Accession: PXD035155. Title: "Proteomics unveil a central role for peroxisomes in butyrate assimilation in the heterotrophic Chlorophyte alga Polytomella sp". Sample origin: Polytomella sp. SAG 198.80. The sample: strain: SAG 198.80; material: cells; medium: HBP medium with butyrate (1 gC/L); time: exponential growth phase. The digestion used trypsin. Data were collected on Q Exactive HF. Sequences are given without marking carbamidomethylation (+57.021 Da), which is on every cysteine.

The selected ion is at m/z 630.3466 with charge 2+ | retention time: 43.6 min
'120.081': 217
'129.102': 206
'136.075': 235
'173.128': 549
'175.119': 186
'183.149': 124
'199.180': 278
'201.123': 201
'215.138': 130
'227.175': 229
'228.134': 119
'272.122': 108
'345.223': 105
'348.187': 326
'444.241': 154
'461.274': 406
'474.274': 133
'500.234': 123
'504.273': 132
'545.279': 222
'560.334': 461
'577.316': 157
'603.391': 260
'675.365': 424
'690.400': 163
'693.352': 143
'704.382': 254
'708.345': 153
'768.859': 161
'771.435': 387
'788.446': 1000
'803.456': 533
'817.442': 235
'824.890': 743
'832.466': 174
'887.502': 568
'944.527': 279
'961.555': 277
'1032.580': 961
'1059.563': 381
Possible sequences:
* SLDGVLDVLNSK (99%)
Modifications: none; Cleavages seen: 7 of 11; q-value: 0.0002; Source protein: Anaphase-promoting complex subunit 4 WD40 domain-containing protein (PPAR00522_LOCUS13987, A0A7S0V747); Protein positions: 719-730; Measured neutral mass: 1258.679 Da; Order not fixed by the main ion series: S1-L2, G4-V5, N10-K12
Ion assignments:
'120.081': 217 ?
'129.102': 206 y1-H2O
'136.075': 235 ?
'173.128': 549 a2
'175.119': 186 ?
'183.149': 124 ?
'199.180': 278 ?
'201.123': 201 b2
'215.138': 130 ?
'227.175': 229 ?
'228.134': 119 ?
'272.122': 108 int(DGV)
'345.223': 105 ?
'348.187': 326 y3
'444.241': 154 y4-NH3
'461.274': 406 y4
'474.274': 133 ?
'500.234': 123 ?
'504.273': 132 ?
'545.279': 222 ?
'560.334': 461 y5
'577.316': 157 ?
'603.391': 260 ?
'675.365': 424 y6
'690.400': 163 ?
'693.352': 143 ?
'704.382': 254 ?
'708.345': 153 ?
'768.859': 161 ?
'771.435': 387 ?
'788.446': 1000 y7
'803.456': 533 ?
'817.442': 235 ?
'824.890': 743 ?
'832.466': 174 ?
'887.502': 568 ?
'944.527': 279 y9
'961.555': 277 ?
'1032.580': 961 ?
'1059.563': 381 y10